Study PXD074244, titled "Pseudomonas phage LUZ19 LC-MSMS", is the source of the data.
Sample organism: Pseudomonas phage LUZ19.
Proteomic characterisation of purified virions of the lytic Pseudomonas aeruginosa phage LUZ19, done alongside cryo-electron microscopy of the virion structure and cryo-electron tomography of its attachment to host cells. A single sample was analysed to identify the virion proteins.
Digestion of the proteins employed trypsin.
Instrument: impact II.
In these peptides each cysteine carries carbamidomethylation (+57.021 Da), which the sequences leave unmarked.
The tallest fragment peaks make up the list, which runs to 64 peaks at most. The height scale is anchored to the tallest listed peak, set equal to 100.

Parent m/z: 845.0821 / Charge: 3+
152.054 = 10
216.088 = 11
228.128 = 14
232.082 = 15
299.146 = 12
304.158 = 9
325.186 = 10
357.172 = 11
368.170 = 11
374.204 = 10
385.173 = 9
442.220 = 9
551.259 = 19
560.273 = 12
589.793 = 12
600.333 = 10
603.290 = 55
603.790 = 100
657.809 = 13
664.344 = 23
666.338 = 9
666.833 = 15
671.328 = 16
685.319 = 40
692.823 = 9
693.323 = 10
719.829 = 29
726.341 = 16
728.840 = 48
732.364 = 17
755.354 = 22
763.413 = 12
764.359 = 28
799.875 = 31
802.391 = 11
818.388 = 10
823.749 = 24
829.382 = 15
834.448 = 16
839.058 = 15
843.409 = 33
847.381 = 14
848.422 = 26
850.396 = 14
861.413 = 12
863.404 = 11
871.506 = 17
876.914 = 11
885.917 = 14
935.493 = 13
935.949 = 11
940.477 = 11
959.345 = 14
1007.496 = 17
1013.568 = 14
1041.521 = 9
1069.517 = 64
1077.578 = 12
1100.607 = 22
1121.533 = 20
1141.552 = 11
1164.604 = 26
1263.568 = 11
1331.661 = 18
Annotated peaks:
551.259: y5
664.344: y6 +L
763.413: y7 +V
834.448: y8 +A
935.493: y9 +T
1077.578: y11 +AA
1164.604: y12 +S
726.341: b6
940.477: b8 +TL
1069.517: b9 +E
603.790: b10^2 +H
685.319: b11^2 +Y
728.840: b12^2 +S
764.359: b13^2 +A
799.875: b14^2 +A
850.396: b15^2 +T
885.917: b16^2 +A
1013.568: y11-CH4SO
1100.607: y12-CH4SO
719.829: b12-H2O^2
755.354: b13-H2O^2
876.914: b16-H2O^2
1041.521: a9
823.749: parent-CH4SO^3
Call: EVRPEDTLEHYSAATAVLAASM[Oxidation]R
Certainty: 99%
Modifications: oxidation on M22 | Elemental formula: C107H173N31O38S | Monoisotopic mass: 2532.2279 Da | Protein's organism: Pseudomonas phage